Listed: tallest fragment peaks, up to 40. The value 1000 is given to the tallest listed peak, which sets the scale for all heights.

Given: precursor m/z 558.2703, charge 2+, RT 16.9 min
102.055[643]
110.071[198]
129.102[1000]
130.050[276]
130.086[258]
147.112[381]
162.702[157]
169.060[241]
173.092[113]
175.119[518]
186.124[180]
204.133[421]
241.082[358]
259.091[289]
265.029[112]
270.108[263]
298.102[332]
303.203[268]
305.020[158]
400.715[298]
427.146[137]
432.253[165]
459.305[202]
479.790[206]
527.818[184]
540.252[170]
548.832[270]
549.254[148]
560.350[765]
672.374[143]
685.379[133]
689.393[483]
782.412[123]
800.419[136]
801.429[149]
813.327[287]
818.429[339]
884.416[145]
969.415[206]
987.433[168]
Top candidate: (pyro)-QGEEETRVGK, very strong, 99%
Molecular formula: C45H74N14O19
Precursor mass error: +0.5 ppm
Matched intensity: 69%
Bonds covered: 8 of 9
Neutral mass: 1114.526 Da
Annotated peaks: y1+ at 147.112, y2+ at 204.133, y3+ at 303.203, y4+ at 459.305, y5+ at 560.350, y6+ at 689.393, y7+ at 818.429, b2+ at 169.060, b3+ at 298.102, b4+ at 427.146, b7+ at 813.327, b9+ at 969.415, y1-H2O+ at 129.102, y1-NH3+ at 130.086, y2-H2O+ at 186.124, y6-NH3+ at 672.374, y7-H2O+ at 800.419, y7-H2O++ at 400.715, a3+ at 270.108, EE-H2O internal at 241.082, EE internal at 259.091, imm. E at 102.055

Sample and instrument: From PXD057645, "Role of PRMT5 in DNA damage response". Source organism: Homo sapiens. Protease for the digest: trypsin. Acquired on Orbitrap Exploris 240 with HCD.